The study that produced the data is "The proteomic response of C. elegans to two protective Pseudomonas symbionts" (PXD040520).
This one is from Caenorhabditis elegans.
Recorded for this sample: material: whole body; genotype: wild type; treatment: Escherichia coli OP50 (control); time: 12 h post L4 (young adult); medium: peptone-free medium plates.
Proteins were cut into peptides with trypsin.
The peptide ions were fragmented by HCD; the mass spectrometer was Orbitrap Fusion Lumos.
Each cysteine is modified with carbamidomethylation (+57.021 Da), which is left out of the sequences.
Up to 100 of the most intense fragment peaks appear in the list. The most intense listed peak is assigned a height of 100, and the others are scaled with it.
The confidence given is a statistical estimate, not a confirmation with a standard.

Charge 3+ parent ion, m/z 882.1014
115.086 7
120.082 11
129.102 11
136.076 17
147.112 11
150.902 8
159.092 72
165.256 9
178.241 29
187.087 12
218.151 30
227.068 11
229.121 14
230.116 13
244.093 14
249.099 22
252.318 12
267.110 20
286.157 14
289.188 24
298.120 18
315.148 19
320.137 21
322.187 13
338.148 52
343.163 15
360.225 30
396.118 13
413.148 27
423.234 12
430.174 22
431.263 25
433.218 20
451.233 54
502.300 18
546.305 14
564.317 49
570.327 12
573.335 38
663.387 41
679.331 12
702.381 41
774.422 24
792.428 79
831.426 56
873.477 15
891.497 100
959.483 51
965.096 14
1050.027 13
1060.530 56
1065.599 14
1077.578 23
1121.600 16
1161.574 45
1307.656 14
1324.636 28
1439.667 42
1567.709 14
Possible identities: {"EHALIVEVWQDYTTQEEAAAAAAK": "99%"}
PTMs: none
Calculated mass: 2643.2817 Da
Error: +0.3 ppm
Backbone bonds with an ion: 22 of 23
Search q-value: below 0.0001
From protein: Myosin-2 (myo-2, P12845)
Neutral mass: 2643.282 Da
Peak identities:
129.102 y1-H2O
136.076 imm Y
147.112 y1
159.092 imm W
218.151 y2
229.121 int(VE)
230.116 int(TQ)
244.093 int(QD)
249.099 b2-H2O
267.110 b2
286.157 int(VW)
289.188 y3
315.148 int(WQ)
320.137 b3-H2O
322.187 int(HAL)
338.148 b3
343.163 int(EAAA)
360.225 y4
423.234 a4
430.174 int(WQD)
431.263 y5
433.218 b4-H2O
451.233 b4
502.300 y6
546.305 b5-H2O
564.317 b5
573.335 y7
663.387 b6
702.381 y8
774.422 b7-H2O
792.428 b7
831.426 y9
873.477 b8-H2O
891.497 b8
959.483 y10
1060.530 y11
1077.578 b9
1161.574 y12
1324.636 y13
1439.667 y14